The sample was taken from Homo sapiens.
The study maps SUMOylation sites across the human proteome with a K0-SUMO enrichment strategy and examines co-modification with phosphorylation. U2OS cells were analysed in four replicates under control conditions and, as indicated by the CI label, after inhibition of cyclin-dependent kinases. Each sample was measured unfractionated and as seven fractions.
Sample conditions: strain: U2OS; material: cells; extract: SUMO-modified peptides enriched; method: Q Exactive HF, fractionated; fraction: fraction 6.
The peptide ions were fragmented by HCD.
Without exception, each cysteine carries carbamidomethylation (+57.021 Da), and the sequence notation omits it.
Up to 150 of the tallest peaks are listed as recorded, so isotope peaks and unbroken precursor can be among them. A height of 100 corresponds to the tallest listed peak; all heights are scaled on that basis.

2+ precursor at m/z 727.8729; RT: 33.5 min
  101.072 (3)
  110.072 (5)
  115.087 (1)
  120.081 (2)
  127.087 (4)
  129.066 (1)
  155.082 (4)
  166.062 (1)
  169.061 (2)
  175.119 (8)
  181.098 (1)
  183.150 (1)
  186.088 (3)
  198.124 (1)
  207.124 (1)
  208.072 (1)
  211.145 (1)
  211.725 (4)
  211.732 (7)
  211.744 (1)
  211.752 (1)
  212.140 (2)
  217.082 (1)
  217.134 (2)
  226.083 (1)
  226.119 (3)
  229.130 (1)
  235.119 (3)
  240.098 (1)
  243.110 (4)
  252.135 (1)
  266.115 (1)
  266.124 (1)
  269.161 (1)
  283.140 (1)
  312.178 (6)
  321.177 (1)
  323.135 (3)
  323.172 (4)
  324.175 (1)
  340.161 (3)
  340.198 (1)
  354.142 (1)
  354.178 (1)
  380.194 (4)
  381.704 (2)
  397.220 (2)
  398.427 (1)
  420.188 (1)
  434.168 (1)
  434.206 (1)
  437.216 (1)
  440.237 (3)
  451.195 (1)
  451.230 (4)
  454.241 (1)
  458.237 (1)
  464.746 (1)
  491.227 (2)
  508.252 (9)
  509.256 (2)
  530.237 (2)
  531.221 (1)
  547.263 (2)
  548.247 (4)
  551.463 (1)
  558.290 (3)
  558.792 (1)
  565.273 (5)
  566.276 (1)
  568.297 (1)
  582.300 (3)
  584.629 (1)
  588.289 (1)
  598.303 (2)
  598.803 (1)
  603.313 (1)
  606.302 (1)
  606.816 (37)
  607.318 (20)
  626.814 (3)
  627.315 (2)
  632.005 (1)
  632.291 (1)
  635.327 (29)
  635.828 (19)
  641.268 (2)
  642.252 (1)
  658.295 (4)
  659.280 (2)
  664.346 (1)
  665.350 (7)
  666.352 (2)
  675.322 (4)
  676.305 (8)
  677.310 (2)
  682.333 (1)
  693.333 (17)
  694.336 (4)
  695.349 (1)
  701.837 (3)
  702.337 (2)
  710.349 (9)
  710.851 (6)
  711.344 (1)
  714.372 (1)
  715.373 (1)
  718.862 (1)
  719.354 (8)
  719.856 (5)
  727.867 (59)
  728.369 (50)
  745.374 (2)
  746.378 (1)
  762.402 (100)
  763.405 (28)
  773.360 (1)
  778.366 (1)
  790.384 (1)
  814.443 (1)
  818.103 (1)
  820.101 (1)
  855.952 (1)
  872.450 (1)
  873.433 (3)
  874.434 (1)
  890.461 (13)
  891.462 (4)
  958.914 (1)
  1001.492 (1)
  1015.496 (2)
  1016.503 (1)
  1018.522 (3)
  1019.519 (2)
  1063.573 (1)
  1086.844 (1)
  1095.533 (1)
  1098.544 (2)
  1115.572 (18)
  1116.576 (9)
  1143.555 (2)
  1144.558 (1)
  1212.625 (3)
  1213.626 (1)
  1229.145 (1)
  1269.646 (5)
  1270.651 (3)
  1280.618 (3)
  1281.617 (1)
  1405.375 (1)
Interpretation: GQGPPQQPPQQHR
Conf.: very high
Alternative assignments: none
Modified residues: none | Molecular formula: C61H95N23O19 | Calculated mass: 1453.7175 Da | Precursor error: +9.5 ppm | Share of listed intensity explained: 85% | Source protein: BMP-2-inducible protein kinase (BMP2K, Q9NSY1) | Location: 424-436 | Organism: Homo sapiens | Stretches of unproven order: G1-Q2
Fragment ions:
m/z 175.12: y1 +R
m/z 312.18: y2 +H
m/z 440.24: y3 +Q
m/z 568.30: y4 +Q
m/z 665.35: y5 +P
m/z 762.40: y6 +P
m/z 381.70: y6^2
m/z 890.46: y7 +Q
m/z 1018.52: y8 +Q
m/z 1115.57: y9 +P
m/z 558.29: y9^2
m/z 1212.63: y10 +P
m/z 606.82: y10^2
m/z 1269.65: y11 +G
m/z 635.33: y11^2
m/z 186.09: b2 +GQ
m/z 243.11: b3 +G
m/z 340.16: b4 +P
m/z 437.22: b5 +P
m/z 565.27: b6 +Q
m/z 693.33: b7 +Q
m/z 790.38: b8 +P
m/z 1015.50: b10 +PQ
m/z 1143.56: b11 +Q
m/z 1280.62: b12 +H
m/z 745.37: y6-NH3
m/z 873.43: y7-NH3
m/z 1001.49: y8-NH3
m/z 1098.54: y9-NH3
m/z 598.30: y10-NH3^2
m/z 626.81: y11-NH3^2
m/z 169.06: b2-NH3
m/z 226.08: b3-NH3
m/z 323.14: b4-NH3
m/z 420.19: b5-NH3
m/z 547.26: b6-H2O
m/z 548.25: b6-NH3
m/z 675.32: b7-H2O
m/z 676.31: b7-NH3
m/z 773.36: b8-NH3
m/z 718.86: parent-H2O^2
m/z 719.35: parent-NH3^2
m/z 727.87: parent^2
m/z 127.09: int GP-CO
m/z 155.08: int GP
m/z 198.12: int PQ-CO
m/z 226.12: int PQ
m/z 252.14: int GPP
m/z 266.12: int QH
m/z 283.14: int QGP
m/z 323.17: int PPQ
m/z 354.18: int PQQ
m/z 380.19: int QGPP
m/z 451.23: int PPQQ
m/z 588.29: int PPQQH
m/z 101.07: Imm-Q
m/z 110.07: Imm-H
m/z 324.18: int PPQ+i
m/z 558.79: y9^2+i
m/z 566.28: b6+i
m/z 598.80: y10-NH3^2+i
m/z 607.32: y10^2+i
m/z 627.32: y11-NH3^2+i
m/z 635.83: y11^2+i
m/z 666.35: y5+i
m/z 677.31: b7-NH3+i
m/z 694.34: b7+i
m/z 719.86: parent-NH3^2+i
m/z 728.37: parent^2+i
m/z 746.38: y6-NH3+i
m/z 763.41: y6+i
m/z 874.43: y7-NH3+i
m/z 891.46: y7+i
m/z 1016.50: b10+i
m/z 1019.52: y8+i
m/z 1116.58: y9+i
m/z 1144.56: b11+i
m/z 1213.63: y10+i
m/z 1270.65: y11+i
m/z 1281.62: b12+i